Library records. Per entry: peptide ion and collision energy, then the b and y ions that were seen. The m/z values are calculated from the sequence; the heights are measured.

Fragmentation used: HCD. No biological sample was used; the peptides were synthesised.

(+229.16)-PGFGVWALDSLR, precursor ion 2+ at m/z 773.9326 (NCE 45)
175.119;759 y1
288.203;100 y2
327.223;10 b1
375.235;999 y3
384.244;180 b2
490.262;70 y4
531.313;160 b3
588.334;460 b4
603.346;40 y5
674.383;50 y6
687.403;519 b5
860.462;60 y7
873.482;170 b6
944.519;130 b7
959.531;20 y8
1016.552;50 y9
1057.603;20 b8
1163.621;30 y10
1172.630;20 b9
1220.642;30 y11

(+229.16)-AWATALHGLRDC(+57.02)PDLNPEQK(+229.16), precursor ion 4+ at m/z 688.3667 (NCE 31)
301.207;40 b1
317.192;10 y3(2+)
365.718;979 y4(2+)
376.276;330 y1
422.740;70 y5(2+)
474.600;20 b11(3+)
490.779;80 b7(2+)
504.334;649 y2
519.290;40 b8(2+)
527.943;40 b12(3+)
558.324;40 b3
575.832;10 b9(2+)
598.637;729 b14(3+)
633.377;270 y3
636.331;240 b15(3+)
636.658;250 y14(3+)
653.883;20 b10(2+)
665.337;60 y9(2+)
674.346;639 b16(3+)
706.697;20 b17(3+)
711.396;100 b11(2+)
730.430;959 y4
749.711;50 b18(3+)
791.411;70 b12(2+)
792.397;50 b19(3+)
843.493;210 b6
844.473;170 y5
857.443;20 y12(2+)
885.954;60 y13(2+)
897.451;599 b14(2+)
953.993;370 b15(2+)
954.483;420 y14(2+)
957.557;20 y6
1011.025;999 y15(2+)
1124.062;30 b18(2+)

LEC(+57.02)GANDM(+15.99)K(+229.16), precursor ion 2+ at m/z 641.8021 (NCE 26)
243.134;180 b2
376.276;240 y1
376.694;40 y4(2+)
403.165;160 b3
460.186;40 b4
520.739;999 y7(2+)
523.311;230 y2
531.223;100 b5
585.260;110 y8(2+)
638.338;300 y3
752.381;450 y4
823.418;100 y5
880.440;330 y6
1040.470;150 y7

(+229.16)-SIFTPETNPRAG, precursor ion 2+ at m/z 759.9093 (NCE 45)
147.076;10 y2
303.178;40 y3
317.202;999 b1
400.230;450 y4
430.286;549 b2
514.273;80 y5
577.355;490 b3
615.321;250 y6
678.402;370 b4
744.363;20 y7
841.416;170 y8
904.498;60 b6
942.464;30 y9
1005.545;10 b7
1089.532;60 y10
1119.588;20 b8
1202.616;30 y11

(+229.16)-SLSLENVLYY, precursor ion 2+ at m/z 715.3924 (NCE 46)
182.081;80 y1
317.202;230 b1
345.145;50 y2
430.286;270 b2
517.318;789 b3
630.402;559 b4
759.445;999 b5
873.488;849 b6
972.556;50 b7

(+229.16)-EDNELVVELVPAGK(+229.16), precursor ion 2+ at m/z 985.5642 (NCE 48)
359.213;240 b1
376.276;130 y1
433.297;240 y2
474.240;689 b2
504.334;100 y3
588.283;370 b3
601.387;470 y4
700.456;40 y5
717.325;999 b4
830.409;569 b5
929.478;290 b6
1028.546;90 b7
1157.589;40 b8

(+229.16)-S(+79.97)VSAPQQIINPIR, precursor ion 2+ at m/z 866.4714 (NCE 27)
175.119;280 y1
385.256;410 y3
397.169;579 b1
496.237;120 b2
499.299;360 y4
583.269;120 b3
612.383;220 y5
654.306;569 b4
725.467;120 y6
853.525;140 y7
879.417;90 b6
1007.476;90 b7
1078.637;999 y9
1120.560;60 b8
1149.674;300 y10
1233.644;130 b9
1236.706;260 y11
1335.774;190 y12
1347.687;100 b10
1557.824;50 b12

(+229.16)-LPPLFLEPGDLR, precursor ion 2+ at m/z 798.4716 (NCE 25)
175.119;30 y1
288.203;789 y2
343.254;999 b1
440.307;40 b2
557.304;210 y5
627.348;569 y11(2+)
650.444;20 b4
686.347;20 y6
910.596;20 b6
946.499;20 y8
1039.639;120 b7
1156.636;30 y10
1253.689;360 y11
1308.740;170 b10

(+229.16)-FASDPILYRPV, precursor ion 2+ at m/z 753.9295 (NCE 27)
215.139;50 y2
371.240;20 y3
377.239;70 b1
448.276;50 b2
534.303;10 y4
535.308;20 b3
646.864;320 b9(2+)
650.335;999 b4
695.390;10 b10(2+)
857.524;859 y7
860.472;50 b6
972.551;10 y8
973.556;40 b7
1059.583;30 y9
1130.620;60 y10
1136.619;20 b8

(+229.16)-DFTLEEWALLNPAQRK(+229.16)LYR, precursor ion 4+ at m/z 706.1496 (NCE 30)
175.119;10 y1
593.313;30 b3
620.039;20 y13(3+)
630.891;20 y8(2+)
687.912;30 y9(2+)
706.397;999 b4
744.454;30 y10(2+)
800.996;30 y11(2+)
835.440;20 b5
836.515;40 y12(2+)
929.554;10 y13(2+)
964.482;30 b6

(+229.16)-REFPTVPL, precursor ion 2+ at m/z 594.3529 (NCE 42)
229.155;999 y2
328.223;10 y3
380.221;150 b4(2+)
386.271;80 b1
430.745;300 b5(2+)
480.279;40 b6(2+)
515.314;60 b2
528.806;10 b7(2+)
662.382;70 b3
759.435;20 b4
860.483;230 b5
959.551;40 b6

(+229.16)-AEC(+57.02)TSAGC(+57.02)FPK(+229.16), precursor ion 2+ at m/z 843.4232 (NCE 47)
301.207;989 b1
376.276;500 y1
430.250;869 b2
473.328;999 y2
590.281;470 b3
620.397;80 y3
691.328;260 b4
778.360;330 b5
849.397;170 b6
906.419;150 b7

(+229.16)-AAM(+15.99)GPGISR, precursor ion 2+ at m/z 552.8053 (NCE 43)
175.119;999 y1
262.151;160 y2
301.207;599 b1
372.244;470 b2
375.235;40 y3
432.257;40 y4
519.280;100 b3
529.309;220 y5
576.301;250 b4
586.331;549 y6
730.376;160 b6
804.403;20 y8
843.460;30 b7